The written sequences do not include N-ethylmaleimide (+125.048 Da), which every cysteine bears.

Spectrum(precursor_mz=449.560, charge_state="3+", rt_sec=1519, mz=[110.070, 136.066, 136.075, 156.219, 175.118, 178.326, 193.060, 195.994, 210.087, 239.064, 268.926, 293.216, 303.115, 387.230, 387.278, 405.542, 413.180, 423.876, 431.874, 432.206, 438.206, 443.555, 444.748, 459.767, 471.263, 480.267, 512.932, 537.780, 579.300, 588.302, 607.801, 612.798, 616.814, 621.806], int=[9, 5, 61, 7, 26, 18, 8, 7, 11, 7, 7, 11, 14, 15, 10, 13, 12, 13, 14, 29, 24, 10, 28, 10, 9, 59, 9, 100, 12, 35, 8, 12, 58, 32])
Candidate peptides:
* NGTDADRETIVR | 99%
Monoisotopic mass: 1345.6586 Da | Share of listed intensity explained: 50% | Bond coverage: 7 of 11 | Residues whose order the peaks leave open: R7-V11
Fragment matches:
mz,ion
175.12,y1
387.23,y6^2+
443.56,p-H2O^3+
444.75,y7^2+
471.26,y8-H2O^2+
480.27,y8^2+
537.78,y9^2+
579.30,y10-H2O^2+
588.30,y10^2+
616.81,y11^2+

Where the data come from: Species listed for the study: Yarrowia lipolytica and Rhodotorula toruloides. Conditions of this sample: strain: IFO0880; material: cells; method: label-free data-dependent acquisition, Orbitrap Fusion Lumos. Digestion protease: trypsin. Fragmentation technique: HCD.